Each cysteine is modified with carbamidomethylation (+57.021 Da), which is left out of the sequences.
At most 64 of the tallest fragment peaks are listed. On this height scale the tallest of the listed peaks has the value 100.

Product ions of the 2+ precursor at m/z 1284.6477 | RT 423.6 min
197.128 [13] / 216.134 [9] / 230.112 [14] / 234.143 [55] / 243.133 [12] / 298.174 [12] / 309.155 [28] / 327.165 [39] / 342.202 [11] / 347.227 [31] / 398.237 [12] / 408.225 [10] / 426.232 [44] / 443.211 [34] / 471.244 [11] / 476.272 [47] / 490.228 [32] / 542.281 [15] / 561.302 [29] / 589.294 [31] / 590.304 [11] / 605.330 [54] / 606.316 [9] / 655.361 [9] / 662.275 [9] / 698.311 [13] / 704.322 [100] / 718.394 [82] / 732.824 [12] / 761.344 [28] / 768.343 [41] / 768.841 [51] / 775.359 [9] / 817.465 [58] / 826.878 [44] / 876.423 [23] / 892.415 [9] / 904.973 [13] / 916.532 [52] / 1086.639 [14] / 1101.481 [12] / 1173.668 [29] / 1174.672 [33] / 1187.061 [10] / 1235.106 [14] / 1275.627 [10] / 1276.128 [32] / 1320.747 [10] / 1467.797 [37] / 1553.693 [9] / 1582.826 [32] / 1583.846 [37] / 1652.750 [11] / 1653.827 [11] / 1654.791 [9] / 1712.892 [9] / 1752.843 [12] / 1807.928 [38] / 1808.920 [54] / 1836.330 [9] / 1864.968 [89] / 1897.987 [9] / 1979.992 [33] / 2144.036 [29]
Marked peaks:
- y2 +SK, 234.143
- y3 +I, 347.227
- y4 +E, 476.272
- y6 +IE, 718.394
- y7 +V, 817.465
- y8 +V, 916.532
- y10 +AV, 1086.639
- y11 +S, 1173.668
- y12 +F, 1320.747
- y13 +F, 1467.797
- y14 +D, 1582.826
- y17 +PGA, 1807.928
- y18 +G, 1864.968
- y19 +D, 1979.992
- y23++, 1235.106
- b2 +VP, 197.128
- b3 +T, 298.174
- b4 +Q, 426.232
- b5 +Y, 589.294
- b6 +D, 704.322
- b7 +G, 761.344
- b11, 1101.481
- b15, 1553.693
- b16 +V, 1652.750
- y2-H2O, 216.134
- b4-H2O, 408.225
- a4, 398.237
- a5, 561.302
- parent-H2O++, 1275.627
- parent-NH3++, 1276.128
- int. TQ, 230.112
- int. IE, 243.133
- int. PTQ-H2O, 309.155
- int. PTQ, 327.165
- int. VIE, 342.202
- int. VIEE, 471.244
- int. PTQY, 490.228
- int. PTQYDG, 662.275
- y11 M+1, 1174.672
- y17 M+1, 1808.920
Peptide call: VPTQYDGPGADFFSAVVVIEEISK
Probability: 99%
Runners-up: none close
Theoretical neutral mass: 2567.2795 Da
Error: +0.5 ppm
Matched intensity: 72%
From protein: Short/branched chain specific acyl-CoA dehydrogenase, mitochondrial (TRIADDRAFT_33900, B3SDC7)
Protein positions: 48-71
Order not fixed by the main ion series: P8-A10, I19-E20, S23-K24

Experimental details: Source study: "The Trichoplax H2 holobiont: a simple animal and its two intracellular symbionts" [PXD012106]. Sampled organism(s): Trichoplax sp. H2. Protease: trypsin. MS/MS on Q Exactive, fragmentation by HCD.